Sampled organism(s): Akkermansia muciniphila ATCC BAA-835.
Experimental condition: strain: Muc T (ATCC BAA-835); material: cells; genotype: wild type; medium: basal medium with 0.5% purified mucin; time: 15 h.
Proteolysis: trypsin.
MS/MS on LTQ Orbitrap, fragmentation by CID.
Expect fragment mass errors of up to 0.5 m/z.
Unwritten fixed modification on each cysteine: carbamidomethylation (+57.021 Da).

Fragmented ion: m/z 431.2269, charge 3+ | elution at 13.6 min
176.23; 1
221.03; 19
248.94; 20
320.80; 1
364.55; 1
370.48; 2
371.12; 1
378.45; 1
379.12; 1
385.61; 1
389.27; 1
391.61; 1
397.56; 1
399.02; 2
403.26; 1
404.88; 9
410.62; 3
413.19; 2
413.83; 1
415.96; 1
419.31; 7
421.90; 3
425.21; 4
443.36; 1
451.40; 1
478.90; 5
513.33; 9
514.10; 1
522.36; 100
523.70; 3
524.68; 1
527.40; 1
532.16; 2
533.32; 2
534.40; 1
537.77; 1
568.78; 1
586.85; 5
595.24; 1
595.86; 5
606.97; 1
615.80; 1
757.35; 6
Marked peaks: y6+ (757.35), y8++ (478.90), y9++ (522.36), y10++ (595.86), b2+ (248.94), y9-H2O++ (513.33), y10-H2O++ (586.85), a2+ (221.03), precursor-H2O+++ (425.21)
Candidate: TFSAKPQEVER
Confidence: confident, 99%
Modified residues: none; Formula: C56H90N16O19; Precursor mass error: +1.6 ppm; Explained intensity: 73%; Bonds covered: 4 of 10; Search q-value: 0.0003; Protein: Large ribosomal subunit protein uL13 (rplM, B2URH4); Position in protein: 3-13; Protein's organism: Akkermansia muciniphila; Residues whose order the peaks leave open: A4-K5, P6-R11